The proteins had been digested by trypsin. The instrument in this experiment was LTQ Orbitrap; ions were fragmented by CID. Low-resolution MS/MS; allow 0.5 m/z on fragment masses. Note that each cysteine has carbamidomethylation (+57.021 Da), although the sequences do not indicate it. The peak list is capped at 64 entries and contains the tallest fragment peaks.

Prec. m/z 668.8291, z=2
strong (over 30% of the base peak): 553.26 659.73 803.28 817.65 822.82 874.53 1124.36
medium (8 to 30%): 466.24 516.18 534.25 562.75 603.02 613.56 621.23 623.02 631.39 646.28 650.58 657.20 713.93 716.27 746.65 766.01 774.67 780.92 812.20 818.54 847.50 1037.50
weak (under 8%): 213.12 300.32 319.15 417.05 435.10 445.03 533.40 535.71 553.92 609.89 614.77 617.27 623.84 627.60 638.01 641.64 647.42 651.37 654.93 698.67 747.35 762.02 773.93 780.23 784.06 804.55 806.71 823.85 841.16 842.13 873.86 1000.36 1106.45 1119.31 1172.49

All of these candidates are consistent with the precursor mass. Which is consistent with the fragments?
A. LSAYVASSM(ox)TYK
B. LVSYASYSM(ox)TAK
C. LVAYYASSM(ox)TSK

Candidate B: LVSYASYSM(ox)TAK. Matched b and y fragment ions: 4 for A, 15 for B and 4 for C.

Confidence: near certain, 99%
Matched peaks:
| m/z | ion |
|---|---|
| 1124.36 | y10 |
| 803.28 | y7 |
| 659.73 | precursor-H2O 2+ |
| 874.53 | y8 |
| 553.26 | y5 |
| 716.27 | y6 |
| 1037.50 | y9 |
| 562.75 | y10 2+ |
| 534.25 | b5 |
| 466.24 | y4 |
| 621.23 | b6 |
| 516.18 | b5-H2O |
| 213.12 | b2 |
| 1172.49 | b11-H2O |
| 1106.45 | y10-H2O |
| 319.15 | y3 |
| 1000.36 | b9-H2O |